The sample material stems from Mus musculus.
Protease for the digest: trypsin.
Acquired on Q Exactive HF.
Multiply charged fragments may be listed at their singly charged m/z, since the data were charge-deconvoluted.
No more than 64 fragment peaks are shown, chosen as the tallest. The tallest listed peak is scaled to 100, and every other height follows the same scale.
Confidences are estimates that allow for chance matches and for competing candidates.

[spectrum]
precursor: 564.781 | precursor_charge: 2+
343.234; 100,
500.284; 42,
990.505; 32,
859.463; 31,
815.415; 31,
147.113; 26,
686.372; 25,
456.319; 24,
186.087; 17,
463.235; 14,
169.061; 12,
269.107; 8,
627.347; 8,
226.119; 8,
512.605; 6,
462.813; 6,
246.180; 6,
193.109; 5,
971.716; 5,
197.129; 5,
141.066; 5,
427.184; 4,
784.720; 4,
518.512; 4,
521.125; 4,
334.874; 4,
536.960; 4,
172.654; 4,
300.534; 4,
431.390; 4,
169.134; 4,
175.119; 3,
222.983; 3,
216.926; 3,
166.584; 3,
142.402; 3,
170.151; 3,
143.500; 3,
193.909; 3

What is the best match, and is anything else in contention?
ANQEDDIPVK
Assignment confidence: confident, 99%
Other contenders: -

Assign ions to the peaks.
{"147.113": "y1", "169.061": "b2-NH3", "169.134": "PV-CO internal", "186.087": "b2", "197.129": "PV internal", "246.180": "y2", "343.234": "y3", "456.319": "y4", "463.235": "y8-H2O^2+", "686.372": "y6", "815.415": "y7"}

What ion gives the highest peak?
mz=343.234; ion=y3; description=the last 3 residues (PVK), charge 1+

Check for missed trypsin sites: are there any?
None were missed.

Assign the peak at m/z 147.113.
The peak at m/z 147.113 comes from y1, that is, the last residue (K), charge 1+.